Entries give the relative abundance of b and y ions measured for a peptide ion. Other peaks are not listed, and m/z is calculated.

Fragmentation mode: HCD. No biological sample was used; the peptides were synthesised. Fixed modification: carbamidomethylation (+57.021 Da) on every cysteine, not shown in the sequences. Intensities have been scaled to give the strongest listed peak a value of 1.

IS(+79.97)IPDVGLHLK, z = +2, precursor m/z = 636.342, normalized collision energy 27
147.113 : 0.020 y1
260.197 : 0.020 y2
281.090 : 0.030 b2
394.174 : 0.010 b3
397.256 : 0.030 y3
439.758 : 0.360 y8 2+
496.300 : 0.040 y9 2+
567.361 : 0.080 y5
666.430 : 0.080 y6
781.457 : 0.050 y7
878.509 : 1.000 y8
991.594 : 0.030 y9

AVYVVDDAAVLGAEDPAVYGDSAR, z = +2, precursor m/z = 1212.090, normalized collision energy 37
171.113 : 0.090 b2
175.119 : 0.120 y1
246.156 : 0.030 y2
333.188 : 0.360 y3
334.176 : 0.360 b3
433.245 : 0.160 b4
448.215 : 0.020 y4
505.237 : 0.070 y5
532.313 : 0.030 b5
668.300 : 0.140 y6
762.367 : 0.020 b7
767.368 : 0.030 y7
833.404 : 0.040 b8
904.441 : 0.040 b9
935.458 : 1.000 y9
1050.485 : 0.050 y10
1179.528 : 0.030 y11
1250.565 : 0.030 y12
1307.586 : 0.140 y13
1420.670 : 0.100 y14
1519.739 : 0.040 y15
1590.776 : 0.020 y16
1661.813 : 0.010 y17